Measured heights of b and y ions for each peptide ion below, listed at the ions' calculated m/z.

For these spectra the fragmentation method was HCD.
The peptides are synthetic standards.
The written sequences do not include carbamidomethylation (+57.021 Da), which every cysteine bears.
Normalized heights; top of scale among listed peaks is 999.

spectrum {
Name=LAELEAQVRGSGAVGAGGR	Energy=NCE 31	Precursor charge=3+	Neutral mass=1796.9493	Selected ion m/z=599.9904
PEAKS
1. '175.119','20' <y1>
2. '185.128','340' <b2>
3. '289.162','10' <y3>
4. '314.171','220' <b3>
5. '360.199','20' <y4>
6. '417.220','120' <y5>
7. '427.255','20' <b4>
8. '472.755','60' <y11²⁺>
9. '516.289','30' <y6>
10. '522.289','100' <y12²⁺>
11. '556.298','10' <b5>
12. '577.812','20' <b11²⁺>
13. '586.318','140' <y13²⁺>
14. '587.326','30' <y7>
15. '621.837','579' <y14²⁺>
16. '644.347','30' <y8>
17. '686.358','749' <y15²⁺>
18. '742.900','679' <y16²⁺>
19. '788.401','50' <y10>
20. '807.421','999' <y17²⁺>
21. '842.940','549' <y18²⁺>
}

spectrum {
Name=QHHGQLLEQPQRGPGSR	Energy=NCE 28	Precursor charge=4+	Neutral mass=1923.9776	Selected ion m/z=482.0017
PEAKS
1. '175.119','10' <y1>
2. '230.606','20' <b4²⁺>
3. '285.491','50' <y8³⁺>
4. '294.635','50' <b5²⁺>
5. '315.178','10' <y6²⁺>
6. '328.177','60' <y9³⁺>
7. '351.178','90' <b6²⁺>
8. '371.192','20' <y10³⁺>
9. '379.207','20' <y7²⁺>
10. '407.720','70' <b7²⁺>
11. '408.886','20' <y11³⁺>
12. '416.225','10' <y4>
13. '427.733','629' <y8²⁺>
14. '460.205','20' <b4>
15. '472.241','30' <b8²⁺>
16. '473.247','170' <y5>
17. '491.762','340' <y9²⁺>
18. '553.961','60' <y15³⁺>
19. '556.284','999' <y10²⁺>
20. '588.264','50' <b5>
21. '599.647','30' <y16³⁺>
22. '612.826','569' <y11²⁺>
23. '669.368','220' <y12²⁺>
24. '701.348','60' <b6>
25. '761.908','30' <y14²⁺>
26. '814.432','10' <b7>
}

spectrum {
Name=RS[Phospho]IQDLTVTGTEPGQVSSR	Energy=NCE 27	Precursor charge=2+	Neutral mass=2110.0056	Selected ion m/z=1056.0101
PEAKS
1. '175.119','110' <y1>
2. '262.151','80' <y2>
3. '324.107','220' <b2>
4. '349.183','140' <y3>
5. '448.251','80' <y4>
6. '565.249','190' <b4>
7. '576.310','40' <y5>
8. '633.331','40' <y6>
9. '680.276','569' <b5>
10. '730.384','999' <y7>
11. '793.360','290' <b6>
12. '859.427','150' <y8>
13. '894.408','50' <b7>
14. '960.474','90' <y9>
15. '993.477','270' <b8>
16. '1017.496','340' <y10>
17. '1094.524','80' <b9>
18. '1118.544','500' <y11>
19. '1217.612','240' <y12>
20. '1318.660','310' <y13>
21. '1381.636','340' <b12>
22. '1431.744','440' <y14>
23. '1546.771','110' <y15>
24. '1674.829','50' <y16>
}

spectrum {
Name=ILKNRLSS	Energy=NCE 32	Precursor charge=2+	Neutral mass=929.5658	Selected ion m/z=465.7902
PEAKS
1. '106.050','10' <y1>
2. '193.082','30' <y2>
3. '227.175','80' <b2>
4. '313.211','20' <b5²⁺>
5. '352.706','250' <y6²⁺>
6. '369.753','20' <b6²⁺>
7. '409.248','270' <y7²⁺>
8. '413.269','30' <b7²⁺>
9. '462.267','40' <y4>
10. '576.310','420' <y5>
11. '625.414','20' <b5>
12. '704.405','999' <y6>
13. '817.489','360' <y7>
}

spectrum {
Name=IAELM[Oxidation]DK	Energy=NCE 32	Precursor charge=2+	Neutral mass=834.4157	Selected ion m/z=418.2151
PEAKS
1. '147.113','120' <y1>
2. '185.128','380' <b2>
3. '262.140','260' <y2>
4. '314.171','160' <b3>
5. '409.175','370' <y3>
6. '522.259','410' <y4>
7. '651.302','500' <y5>
8. '722.339','999' <y6>
}

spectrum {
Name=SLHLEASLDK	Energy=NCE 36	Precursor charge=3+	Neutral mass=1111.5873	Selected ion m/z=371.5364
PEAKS
1. '147.113','639' <y1>
2. '201.123','160' <b2>
3. '262.140','989' <y2>
4. '290.658','20' <b5²⁺>
5. '338.182','999' <b3>
6. '375.224','230' <y3>
7. '451.266','170' <b4>
8. '456.743','40' <y8²⁺>
9. '462.256','260' <y4>
10. '533.293','80' <y5>
11. '580.309','120' <b5>
12. '651.346','30' <b6>
13. '662.336','30' <y6>
14. '775.420','30' <y7>
}